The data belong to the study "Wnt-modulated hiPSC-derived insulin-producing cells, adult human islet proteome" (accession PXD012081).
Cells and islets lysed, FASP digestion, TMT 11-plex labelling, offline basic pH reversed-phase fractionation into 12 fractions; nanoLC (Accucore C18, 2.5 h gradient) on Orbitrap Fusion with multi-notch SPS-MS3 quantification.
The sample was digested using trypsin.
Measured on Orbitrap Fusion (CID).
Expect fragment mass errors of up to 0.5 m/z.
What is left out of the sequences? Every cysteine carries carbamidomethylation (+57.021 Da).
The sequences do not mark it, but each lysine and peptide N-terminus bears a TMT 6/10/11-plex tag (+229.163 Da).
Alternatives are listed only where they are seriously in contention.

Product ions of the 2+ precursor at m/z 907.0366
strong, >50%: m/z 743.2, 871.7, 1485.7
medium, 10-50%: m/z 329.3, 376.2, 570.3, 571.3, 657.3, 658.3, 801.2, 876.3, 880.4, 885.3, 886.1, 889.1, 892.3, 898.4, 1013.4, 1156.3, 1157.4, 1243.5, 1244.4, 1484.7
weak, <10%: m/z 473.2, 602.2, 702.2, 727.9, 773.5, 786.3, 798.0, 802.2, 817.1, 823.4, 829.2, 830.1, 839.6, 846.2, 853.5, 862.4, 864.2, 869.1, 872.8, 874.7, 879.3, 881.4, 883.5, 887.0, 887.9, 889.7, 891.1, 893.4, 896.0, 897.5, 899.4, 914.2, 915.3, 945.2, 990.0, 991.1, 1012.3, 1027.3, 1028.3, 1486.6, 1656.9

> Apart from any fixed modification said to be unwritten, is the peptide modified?
No modification to report.

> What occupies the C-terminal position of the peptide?
The residue is lysine (K).

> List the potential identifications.
QICAVILESPPK (almost certain)

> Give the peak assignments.
376.2 -> y1, 473.2 -> y2, 570.3 -> y3, 571.3 -> y3 13C, 657.3 -> y4, 658.3 -> y4 13C, 702.2 -> b4, 786.3 -> y5, 801.2 -> b5, 802.2 -> b5 13C, 897.5 -> b6-NH3, 914.2 -> b6, 915.3 -> b6 13C, 1012.3 -> y7, 1027.3 -> b7, 1156.3 -> b8, 1243.5 -> b9

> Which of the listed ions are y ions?
y1, y2, y3, y4, y5 and y7.

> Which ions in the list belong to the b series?
b4, b5, b6, b7, b8 and b9.

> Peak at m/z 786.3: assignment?
m/z: 786.3 | Ion: y5 | Description: the last 5 residues (ESPPK), charge 1+

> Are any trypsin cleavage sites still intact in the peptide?
Missed sites: 0.